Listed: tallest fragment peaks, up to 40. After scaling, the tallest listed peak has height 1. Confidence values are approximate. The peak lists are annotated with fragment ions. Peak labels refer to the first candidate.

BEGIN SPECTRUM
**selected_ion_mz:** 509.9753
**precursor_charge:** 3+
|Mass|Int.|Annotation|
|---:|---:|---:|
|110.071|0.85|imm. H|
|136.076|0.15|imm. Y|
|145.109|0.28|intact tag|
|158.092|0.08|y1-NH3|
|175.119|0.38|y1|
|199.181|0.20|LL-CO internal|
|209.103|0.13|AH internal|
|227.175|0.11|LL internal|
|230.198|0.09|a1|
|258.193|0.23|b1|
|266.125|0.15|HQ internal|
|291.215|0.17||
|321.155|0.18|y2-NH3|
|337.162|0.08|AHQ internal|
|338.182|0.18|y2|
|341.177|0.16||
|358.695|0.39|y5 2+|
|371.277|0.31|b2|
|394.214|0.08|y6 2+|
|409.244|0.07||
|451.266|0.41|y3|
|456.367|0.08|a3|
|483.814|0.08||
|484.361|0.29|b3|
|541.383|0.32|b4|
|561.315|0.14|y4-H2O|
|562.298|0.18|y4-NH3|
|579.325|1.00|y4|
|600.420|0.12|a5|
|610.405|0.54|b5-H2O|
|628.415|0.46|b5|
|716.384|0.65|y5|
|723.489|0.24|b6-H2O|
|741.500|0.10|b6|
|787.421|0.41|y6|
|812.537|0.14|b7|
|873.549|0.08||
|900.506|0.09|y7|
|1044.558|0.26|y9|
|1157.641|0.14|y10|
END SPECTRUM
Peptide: [+144.1021]-ILLGSLAHQIYR
Confidence in the match: 0.99
Modified residues: an iTRAQ 4-plex tag on the N-terminus | Chemical formula: C68[13C]3H118N19[15N]O17 | Mass error: -0.9 ppm | Explained intensity: 94% | Bond coverage: 11 of 11 | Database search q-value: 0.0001 | Protein: 3-hydroxyisobutyrate dehydrogenase, mitochondrial (Hibadh, Q99L13) | Residues: 299-310 | Peptide ends: one end was not made by the enzyme | Order taken from the database: none

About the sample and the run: organism=Mus musculus. Recorded for this sample: material: sperm; itraq mix: Cmtm4 knockout and wild type. Digestion enzyme: trypsin. For these measurements the instrument was Q Exactive.